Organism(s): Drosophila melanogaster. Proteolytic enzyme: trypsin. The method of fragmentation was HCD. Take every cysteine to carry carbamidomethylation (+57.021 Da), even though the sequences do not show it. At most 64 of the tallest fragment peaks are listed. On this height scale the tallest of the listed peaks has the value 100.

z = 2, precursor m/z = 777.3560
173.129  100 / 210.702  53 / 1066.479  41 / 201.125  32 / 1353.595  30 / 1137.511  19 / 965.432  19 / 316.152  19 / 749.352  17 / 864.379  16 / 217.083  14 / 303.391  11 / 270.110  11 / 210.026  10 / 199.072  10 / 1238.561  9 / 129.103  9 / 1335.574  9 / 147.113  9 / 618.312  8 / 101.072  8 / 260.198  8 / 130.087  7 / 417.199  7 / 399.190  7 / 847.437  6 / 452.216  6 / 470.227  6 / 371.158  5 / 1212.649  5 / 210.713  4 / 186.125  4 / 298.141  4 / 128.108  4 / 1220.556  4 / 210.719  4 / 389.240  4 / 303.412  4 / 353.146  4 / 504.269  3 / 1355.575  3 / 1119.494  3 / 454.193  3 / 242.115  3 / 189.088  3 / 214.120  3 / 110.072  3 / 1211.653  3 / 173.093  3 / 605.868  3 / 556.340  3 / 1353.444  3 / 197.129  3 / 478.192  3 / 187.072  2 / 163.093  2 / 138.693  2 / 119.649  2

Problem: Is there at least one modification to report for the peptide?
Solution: No, there is none to report.

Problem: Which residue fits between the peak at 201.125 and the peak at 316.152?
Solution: Delta = 115.027; match: aspartate (D) (residue mass 115.027).

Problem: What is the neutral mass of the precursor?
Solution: 1552.697 Da, where the mass equals 2 times (m/z − 1.00728).

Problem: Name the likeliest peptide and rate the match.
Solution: TVDTATTDMNDELK
How sure: 99%

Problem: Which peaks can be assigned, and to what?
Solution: {"129.103": "y1-H2O", "130.087": "y1-NH3", "147.113": "y1", "173.093": "internal-TA", "173.129": "a2", "189.088": "internal-DT-CO", "199.072": "internal-DT-H2O", "201.125": "b2", "217.083": "internal-DT", "260.198": "y2", "298.141": "b3-H2O", "316.152": "b3", "389.240": "y3", "399.190": "b4-H2O", "417.199": "b4", "470.227": "b5-H2O", "504.269": "y4", "618.312": "y5", "749.352": "y6", "864.379": "y7", "965.432": "y8", "1066.479": "y9", "1119.494": "y10-H2O", "1137.511": "y10", "1220.556": "y11-H2O", "1238.561": "y11", "1335.574": "y12-H2O", "1353.595": "y12"}

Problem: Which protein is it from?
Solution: Transmembrane GTPase Marf (Marf, Q7YU24), residues 756 to 769.

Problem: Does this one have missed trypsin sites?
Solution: It has none.

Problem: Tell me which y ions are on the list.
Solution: y1, y2, y3, y4, y5, y6, y7, y8, y9, y10, y11 and y12.